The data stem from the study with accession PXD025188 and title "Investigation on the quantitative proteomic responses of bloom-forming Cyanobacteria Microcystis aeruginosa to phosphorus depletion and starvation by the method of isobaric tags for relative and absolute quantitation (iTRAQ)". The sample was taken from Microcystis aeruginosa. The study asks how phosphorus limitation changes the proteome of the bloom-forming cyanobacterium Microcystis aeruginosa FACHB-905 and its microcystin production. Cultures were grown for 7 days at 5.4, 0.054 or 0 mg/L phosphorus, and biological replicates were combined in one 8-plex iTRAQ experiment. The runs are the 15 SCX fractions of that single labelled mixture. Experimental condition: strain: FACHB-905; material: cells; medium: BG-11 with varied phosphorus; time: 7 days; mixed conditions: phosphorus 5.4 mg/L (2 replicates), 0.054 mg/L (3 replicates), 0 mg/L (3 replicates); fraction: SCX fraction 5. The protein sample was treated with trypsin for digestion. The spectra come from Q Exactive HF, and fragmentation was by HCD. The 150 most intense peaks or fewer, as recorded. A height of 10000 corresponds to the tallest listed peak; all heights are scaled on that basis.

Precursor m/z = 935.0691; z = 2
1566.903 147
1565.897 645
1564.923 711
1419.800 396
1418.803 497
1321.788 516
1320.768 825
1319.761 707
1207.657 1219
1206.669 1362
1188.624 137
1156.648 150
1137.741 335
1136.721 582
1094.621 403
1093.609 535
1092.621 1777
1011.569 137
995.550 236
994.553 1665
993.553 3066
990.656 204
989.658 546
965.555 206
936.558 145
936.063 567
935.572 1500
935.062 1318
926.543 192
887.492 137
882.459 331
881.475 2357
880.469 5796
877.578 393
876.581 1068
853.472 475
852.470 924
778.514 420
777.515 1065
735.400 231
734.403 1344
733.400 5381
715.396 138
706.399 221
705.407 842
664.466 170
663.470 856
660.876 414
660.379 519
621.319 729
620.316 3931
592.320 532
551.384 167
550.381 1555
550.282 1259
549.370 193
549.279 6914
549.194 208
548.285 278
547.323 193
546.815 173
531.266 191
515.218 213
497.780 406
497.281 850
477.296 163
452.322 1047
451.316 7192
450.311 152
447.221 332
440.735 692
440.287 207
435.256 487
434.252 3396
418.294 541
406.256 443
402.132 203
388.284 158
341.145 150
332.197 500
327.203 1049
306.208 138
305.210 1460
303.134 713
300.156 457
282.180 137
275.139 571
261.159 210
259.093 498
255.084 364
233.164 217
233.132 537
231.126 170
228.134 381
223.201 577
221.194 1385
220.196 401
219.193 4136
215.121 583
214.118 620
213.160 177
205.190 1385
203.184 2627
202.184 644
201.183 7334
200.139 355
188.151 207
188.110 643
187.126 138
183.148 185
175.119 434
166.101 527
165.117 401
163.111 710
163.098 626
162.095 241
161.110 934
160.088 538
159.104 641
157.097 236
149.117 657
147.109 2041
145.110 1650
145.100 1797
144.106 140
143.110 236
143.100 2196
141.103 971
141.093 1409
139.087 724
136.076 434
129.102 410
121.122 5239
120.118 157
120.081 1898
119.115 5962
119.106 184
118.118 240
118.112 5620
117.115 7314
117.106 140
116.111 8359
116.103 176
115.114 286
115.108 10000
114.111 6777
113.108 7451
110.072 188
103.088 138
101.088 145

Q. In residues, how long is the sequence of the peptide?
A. Its length is 11 residues.

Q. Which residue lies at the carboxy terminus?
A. Lysine, symbol K.

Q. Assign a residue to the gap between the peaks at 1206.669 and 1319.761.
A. A gap of 113.092 fits leucine or isoleucine (L/I), residue mass 113.084.

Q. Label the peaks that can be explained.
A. 113.108 is reporter, 114.111 is reporter, 115.108 is reporter, 115.114 is reporter, 116.103 is reporter, 116.111 is reporter, 117.106 is reporter, 117.115 is reporter, 118.112 is reporter, 118.118 is reporter, 119.106 is reporter, 119.115 is reporter, 120.118 is reporter, 121.122 is reporter, 200.139 is internal NL-CO, 213.160 is internal IV, 214.118 is internal VN, 228.134 is internal NL, 233.164 is internal LF-CO, 261.159 is internal LF, 300.156 is internal DAL, 305.210 is cleaved tag, 327.203 is internal IVN, 332.197 is internal ALF, 406.256 is a1, 434.252 is b1, 435.256 is b1 isotope, 440.287 is internal IVNL, 447.221 is internal DALF, 451.316 is y1, 452.322 is y1 isotope, 531.266 is b2-H2O, 549.279 is b2, 550.282 is b2 isotope, 550.381 is y2, 551.384 is y2 isotope, 592.320 is a3, 620.316 is b3, 621.319 is b3 isotope, 663.470 is y3, 705.407 is a4, 715.396 is b4-H2O, 733.400 is b4, 734.403 is b4 isotope, 735.400 is b4 2nd isotope, 777.515 is y4, 778.514 is y4 isotope, 852.470 is a5, 853.472 is a5 isotope, 876.581 is y5, 877.578 is y5 isotope, 880.469 is b5, 881.475 is b5 isotope, 926.543 is precursor-NH3++, 935.062 is precursor++, 935.572 is precursor++ isotope, 965.555 is a6, 989.658 is y6, 990.656 is y6 isotope, 993.553 is b6, 994.553 is b6 isotope, 995.550 is b6 2nd isotope, 1092.621 is b7, 1136.721 is y7, 1206.669 is b8, 1319.761 is b9, 1320.768 is b9 isotope, 1418.803 is b10, 1419.800 is b10 isotope

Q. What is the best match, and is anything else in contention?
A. (itraq8)-EDALFIVNLVK(itraq8) (0.99)

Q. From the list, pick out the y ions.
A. y1, y2, y3, y4, y5, y6 and y7.

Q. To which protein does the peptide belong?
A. Gas vesicle protein (gvpN, B0JPL1), residues 222 to 232.